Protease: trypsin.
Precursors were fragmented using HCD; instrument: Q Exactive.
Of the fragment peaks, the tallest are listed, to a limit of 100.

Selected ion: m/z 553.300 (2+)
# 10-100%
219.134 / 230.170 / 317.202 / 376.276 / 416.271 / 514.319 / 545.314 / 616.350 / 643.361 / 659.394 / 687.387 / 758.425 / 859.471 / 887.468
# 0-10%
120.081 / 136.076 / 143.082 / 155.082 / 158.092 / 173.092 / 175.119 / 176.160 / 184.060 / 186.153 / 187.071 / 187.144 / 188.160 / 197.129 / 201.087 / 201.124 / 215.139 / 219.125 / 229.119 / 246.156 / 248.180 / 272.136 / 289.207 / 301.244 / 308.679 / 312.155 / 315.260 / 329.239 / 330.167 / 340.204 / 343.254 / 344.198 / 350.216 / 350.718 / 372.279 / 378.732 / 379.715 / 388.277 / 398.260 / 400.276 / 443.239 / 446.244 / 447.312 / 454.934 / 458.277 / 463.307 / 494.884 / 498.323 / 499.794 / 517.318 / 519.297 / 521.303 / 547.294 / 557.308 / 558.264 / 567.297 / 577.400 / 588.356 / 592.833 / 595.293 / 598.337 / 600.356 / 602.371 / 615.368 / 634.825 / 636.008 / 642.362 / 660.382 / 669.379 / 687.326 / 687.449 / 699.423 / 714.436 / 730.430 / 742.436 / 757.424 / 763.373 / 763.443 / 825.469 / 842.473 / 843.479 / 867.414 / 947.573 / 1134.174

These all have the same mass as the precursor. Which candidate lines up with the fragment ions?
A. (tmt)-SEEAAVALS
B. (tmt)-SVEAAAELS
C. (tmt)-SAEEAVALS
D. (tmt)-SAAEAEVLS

Candidate B, (tmt)-SVEAAAELS. b and y ions matched to peaks: 4 for A, 8 for B, 3 for C and 3 for D.

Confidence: very high, 99%
Fragment assignments: 219.13 [y2] | 317.20 [b1] | 416.27 [b2] | 545.31 [b3] | 616.35 [b4] | 687.39 [b5] | 758.43 [b6] | 887.47 [b7] | 201.12 [y2-H2O] | 330.17 [y3-H2O] | 398.26 [b2-H2O] | 598.34 [b4-H2O] | 669.38 [b5-H2O] | 289.21 [a1] | 388.28 [a2] | 517.32 [a3] | 588.36 [a4] | 659.39 [a5] | 730.43 [a6] | 859.47 [a7] | 143.08 [internal-AA] | 173.09 [internal-EA-CO] | 201.09 [internal-EA] | 229.12 [internal-VE] | 230.17 [intact tag]